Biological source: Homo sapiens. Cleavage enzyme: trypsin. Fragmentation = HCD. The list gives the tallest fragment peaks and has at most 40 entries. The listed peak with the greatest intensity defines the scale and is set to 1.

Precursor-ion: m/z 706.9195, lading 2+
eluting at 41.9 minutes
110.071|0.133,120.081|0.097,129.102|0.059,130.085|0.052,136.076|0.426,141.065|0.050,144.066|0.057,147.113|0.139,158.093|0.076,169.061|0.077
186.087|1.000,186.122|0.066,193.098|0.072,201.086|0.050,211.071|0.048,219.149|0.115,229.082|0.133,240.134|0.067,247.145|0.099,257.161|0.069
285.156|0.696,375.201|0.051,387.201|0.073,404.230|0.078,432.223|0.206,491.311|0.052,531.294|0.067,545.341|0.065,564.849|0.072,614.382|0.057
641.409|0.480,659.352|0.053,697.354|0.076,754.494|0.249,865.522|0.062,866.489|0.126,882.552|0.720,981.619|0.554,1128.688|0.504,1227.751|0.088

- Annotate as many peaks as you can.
  147.113: y1 +K, 641.409: y5, 754.494: y6 +L, 882.552: y7 +Q, 981.619: y8 +V, 491.311: y8++, 1128.688: y9 +F, 564.849: y9++, 1227.751: y10 +V, 614.382: y10++, 186.087: b2 +AN, 285.156: b3 +V, 432.223: b4 +F, 531.294: b5 +V, 659.352: b6 +Q, 129.102: y1-H2O, 130.085: y1-NH3, 865.522: y7-NH3, 169.061: b2-NH3, 158.093: a2, 257.161: a3, 404.230: a4, 219.149: int(VF-CO), 247.145: int(VF), 375.201: int(FVQ), 120.081: imm(F)

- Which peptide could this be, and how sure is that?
  ANVFVQLPRLQK
Confidence: 99%

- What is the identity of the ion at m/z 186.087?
  What appears at m/z 186.087 is b2, namely the first 2 residues (AN), charge 1+.